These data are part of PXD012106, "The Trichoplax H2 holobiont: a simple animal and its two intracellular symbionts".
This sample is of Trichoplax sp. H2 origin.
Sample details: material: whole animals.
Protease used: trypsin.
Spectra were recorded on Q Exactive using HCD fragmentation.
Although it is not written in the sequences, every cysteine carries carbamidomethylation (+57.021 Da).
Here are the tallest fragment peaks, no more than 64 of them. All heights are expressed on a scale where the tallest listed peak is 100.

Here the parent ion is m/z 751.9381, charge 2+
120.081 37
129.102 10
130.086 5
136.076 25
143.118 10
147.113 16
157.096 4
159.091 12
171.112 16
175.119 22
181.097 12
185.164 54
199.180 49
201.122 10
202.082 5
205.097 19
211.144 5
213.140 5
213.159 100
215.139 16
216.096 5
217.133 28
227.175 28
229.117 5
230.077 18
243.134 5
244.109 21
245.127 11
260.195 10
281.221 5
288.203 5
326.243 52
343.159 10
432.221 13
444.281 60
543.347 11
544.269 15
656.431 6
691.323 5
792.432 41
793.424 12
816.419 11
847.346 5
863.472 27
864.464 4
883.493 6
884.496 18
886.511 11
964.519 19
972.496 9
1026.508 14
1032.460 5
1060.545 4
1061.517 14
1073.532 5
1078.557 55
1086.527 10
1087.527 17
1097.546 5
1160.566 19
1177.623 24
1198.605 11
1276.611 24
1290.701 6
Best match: VLLVNTAGSFNVIR 0.99
Chemical formula: C68H115N19O19
Calculated monoisotopic mass: 1501.8617 Da
Mass error: -0.0 ppm
Bonds covered: 8 of 13
Protein match: 3-hydroxyacyl-CoA dehydrogenase type-2 (TRIADDRAFT_22420, B3RSU4)
Residues whose order the peaks leave open: V1-L2, G8-V12
Annotated peaks:
120.081 37 imm F
129.102 10 unassigned
130.086 5 unassigned
136.076 25 unassigned
143.118 10 unassigned
147.113 16 unassigned
157.096 4 unassigned
159.091 12 unassigned
171.112 16 unassigned
175.119 22 y1
181.097 12 unassigned
185.164 54 a2
199.180 49 unassigned
201.122 10 unassigned
202.082 5 unassigned
205.097 19 unassigned
211.144 5 unassigned
213.140 5 unassigned
213.159 100 b2
215.139 16 unassigned
216.096 5 internal NT
217.133 28 unassigned
227.175 28 unassigned
229.117 5 unassigned
230.077 18 unassigned
243.134 5 unassigned
244.109 21 unassigned
245.127 11 unassigned
260.195 10 unassigned
281.221 5 unassigned
288.203 5 y2
326.243 52 b3
343.159 10 unassigned
432.221 13 unassigned
444.281 60 unassigned
543.347 11 unassigned
544.269 15 unassigned
656.431 6 unassigned
691.323 5 unassigned
792.432 41 y7
793.424 12 unassigned
816.419 11 unassigned
847.346 5 unassigned
863.472 27 y8
864.464 4 unassigned
883.493 6 unassigned
884.496 18 unassigned
886.511 11 unassigned
964.519 19 y9
972.496 9 unassigned
1026.508 14 unassigned
1032.460 5 unassigned
1060.545 4 y10-H2O
1061.517 14 unassigned
1073.532 5 unassigned
1078.557 55 y10
1086.527 10 unassigned
1087.527 17 unassigned
1097.546 5 unassigned
1160.566 19 unassigned
1177.623 24 y11
1198.605 11 unassigned
1276.611 24 unassigned
1290.701 6 unassigned
Probable co-eluting peptide: ILDDCTEIVPSLK, 2+, precursor 751.89. Ions: y1 147.113, b2 227.175, y2 260.195, y4 444.281, y5 543.347, y6 656.431, b7 847.346, y11 1276.611